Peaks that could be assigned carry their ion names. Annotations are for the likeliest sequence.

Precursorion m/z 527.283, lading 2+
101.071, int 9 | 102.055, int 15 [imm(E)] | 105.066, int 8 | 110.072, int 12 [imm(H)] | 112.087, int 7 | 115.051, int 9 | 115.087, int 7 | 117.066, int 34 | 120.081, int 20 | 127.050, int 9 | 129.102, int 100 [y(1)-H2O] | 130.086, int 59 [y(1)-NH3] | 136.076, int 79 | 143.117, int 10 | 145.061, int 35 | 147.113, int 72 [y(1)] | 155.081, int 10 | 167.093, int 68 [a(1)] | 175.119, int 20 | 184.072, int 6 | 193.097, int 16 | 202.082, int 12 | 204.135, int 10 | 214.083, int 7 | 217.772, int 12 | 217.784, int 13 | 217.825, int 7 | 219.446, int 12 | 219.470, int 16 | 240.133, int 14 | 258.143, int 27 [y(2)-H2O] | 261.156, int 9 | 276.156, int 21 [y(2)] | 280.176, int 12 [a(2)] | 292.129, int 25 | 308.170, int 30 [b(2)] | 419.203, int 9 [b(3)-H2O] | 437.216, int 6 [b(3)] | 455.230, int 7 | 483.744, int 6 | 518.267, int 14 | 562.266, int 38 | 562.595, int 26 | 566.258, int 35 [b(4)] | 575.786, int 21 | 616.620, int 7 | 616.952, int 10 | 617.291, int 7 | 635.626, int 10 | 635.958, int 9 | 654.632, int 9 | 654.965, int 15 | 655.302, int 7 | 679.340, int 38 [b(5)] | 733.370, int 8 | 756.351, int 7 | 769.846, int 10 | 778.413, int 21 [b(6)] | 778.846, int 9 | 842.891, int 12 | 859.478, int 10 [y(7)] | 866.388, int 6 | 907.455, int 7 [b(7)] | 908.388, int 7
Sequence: H[+57.0215]LEEIVEK
Posterior probability: 70%
Runners-up: [+57.0215]-HLEEIVEK, probability 20%
Neutral mass: 1052.551 Da

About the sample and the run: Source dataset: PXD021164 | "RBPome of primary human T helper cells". Sampled organism(s): Homo sapiens. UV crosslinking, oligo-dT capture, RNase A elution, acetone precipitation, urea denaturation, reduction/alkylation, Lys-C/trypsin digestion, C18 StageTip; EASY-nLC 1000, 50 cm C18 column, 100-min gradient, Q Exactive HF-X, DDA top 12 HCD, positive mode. Experimental condition: material: CD4+ T helper cells (TH0 culture); treatment: UV crosslinking; extract: oligo-dT RNA interactome capture eluate, RNase treated. The proteins had been digested by trypsin. The peptide ions were fragmented by HCD.